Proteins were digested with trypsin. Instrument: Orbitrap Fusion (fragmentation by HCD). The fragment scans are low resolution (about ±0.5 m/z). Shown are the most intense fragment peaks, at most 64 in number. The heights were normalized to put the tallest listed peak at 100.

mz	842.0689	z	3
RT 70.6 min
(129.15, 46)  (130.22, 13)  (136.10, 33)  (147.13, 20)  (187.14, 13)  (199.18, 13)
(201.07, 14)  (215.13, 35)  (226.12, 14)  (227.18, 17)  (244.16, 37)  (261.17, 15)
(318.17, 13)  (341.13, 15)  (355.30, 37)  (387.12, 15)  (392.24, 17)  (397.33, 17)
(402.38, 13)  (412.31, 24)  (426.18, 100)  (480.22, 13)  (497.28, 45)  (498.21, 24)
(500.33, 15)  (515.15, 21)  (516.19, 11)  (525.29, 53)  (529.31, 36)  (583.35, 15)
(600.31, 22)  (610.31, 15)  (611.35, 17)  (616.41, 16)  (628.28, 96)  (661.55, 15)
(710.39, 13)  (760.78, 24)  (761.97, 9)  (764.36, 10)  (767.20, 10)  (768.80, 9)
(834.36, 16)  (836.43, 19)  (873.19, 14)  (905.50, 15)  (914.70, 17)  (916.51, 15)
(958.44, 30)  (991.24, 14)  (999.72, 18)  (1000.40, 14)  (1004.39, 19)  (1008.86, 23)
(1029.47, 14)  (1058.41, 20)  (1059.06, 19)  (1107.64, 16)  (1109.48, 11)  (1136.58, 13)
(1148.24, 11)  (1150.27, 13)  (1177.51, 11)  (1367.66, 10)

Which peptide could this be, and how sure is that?
#1 [-17.0265]-QAGADALSHAVAEYQHQATTVMNK, 99%

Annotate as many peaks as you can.
129.15 y1-H2O+, 136.10 immonium Y, 147.13 y1+, 244.16 y2-NH3+, 261.17 y2+, 392.24 y3+, 426.18 b5+, 480.22 b6-NH3+, 497.28 b6+, 529.31 b12-H2O++, 610.31 b7+, 760.78 y13++, 764.36 y7+, 834.36 b9+, 836.43 precursor-H2O+++, 905.50 b10+ or y16-H2O++, 914.70 y16++, 916.51 b18++, 1004.39 b11+, 1029.47 y9+, 1107.64 y20++, 1367.66 b14+

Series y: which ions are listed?
y1, y2, y3, y7, y9, y13, y16 and y20.

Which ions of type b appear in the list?
b5, b6, b7, b9, b11, b14 and b18.